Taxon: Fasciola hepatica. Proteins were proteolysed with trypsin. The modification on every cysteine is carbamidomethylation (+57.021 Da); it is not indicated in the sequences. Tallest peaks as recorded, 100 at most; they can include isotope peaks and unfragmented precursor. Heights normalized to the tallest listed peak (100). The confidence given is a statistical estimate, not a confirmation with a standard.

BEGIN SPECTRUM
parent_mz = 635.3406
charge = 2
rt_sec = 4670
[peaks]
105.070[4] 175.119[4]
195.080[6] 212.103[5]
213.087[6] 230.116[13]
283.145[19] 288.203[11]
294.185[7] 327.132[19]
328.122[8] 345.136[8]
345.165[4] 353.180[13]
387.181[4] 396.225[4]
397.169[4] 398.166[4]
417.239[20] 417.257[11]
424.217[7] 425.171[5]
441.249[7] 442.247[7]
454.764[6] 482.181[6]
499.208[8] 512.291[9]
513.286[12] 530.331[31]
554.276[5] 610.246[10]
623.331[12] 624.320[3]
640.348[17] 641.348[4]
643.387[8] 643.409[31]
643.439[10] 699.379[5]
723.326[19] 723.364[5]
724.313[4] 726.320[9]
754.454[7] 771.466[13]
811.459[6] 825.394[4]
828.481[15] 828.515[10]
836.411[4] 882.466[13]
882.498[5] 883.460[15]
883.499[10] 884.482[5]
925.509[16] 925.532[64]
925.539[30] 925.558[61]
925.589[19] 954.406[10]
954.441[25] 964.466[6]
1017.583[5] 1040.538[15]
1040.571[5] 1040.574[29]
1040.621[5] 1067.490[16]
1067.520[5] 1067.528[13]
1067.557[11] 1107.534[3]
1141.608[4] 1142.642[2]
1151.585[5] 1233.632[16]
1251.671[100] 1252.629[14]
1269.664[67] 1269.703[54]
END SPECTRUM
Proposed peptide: QTDPGQLIELR, 99%
PTMs: none; Chemical formula: C54H92N16O19; Monoisotopic mass: 1268.6725 Da; Share of listed intensity explained: 35%; Cleavages seen: 10 of 10; Protein match: Glutamate-cysteine ligase (D915_007060, A0A4E0R5D3); Residues: 437-447; Protein's organism: Fasciola hepatica; Observed mass: 1268.667 Da; Residues whose order the peaks leave open: none
Annotated peaks: y1 at 175.12, b2-18 at 212.10, b2-17 at 213.09, b2 at 230.12, y2 at 288.20, b3-18 at 327.13, b3 at 345.14, internal-DPGQ at 398.17, y3 at 417.24, b4-17 at 425.17, y8-17(2+) at 454.76, b5-17 at 482.18, b5 at 499.21, y4 at 530.33, b6-17 at 610.25, y5 at 643.41, b7-17 at 723.33, y6-17 at 754.45, y6 at 771.47, y7-17 at 811.46, y7 at 828.48, b8-17 at 836.41, y8 at 925.54, b9-18 at 964.47, y9 at 1040.57, y10 at 1141.61, parent at 1269.66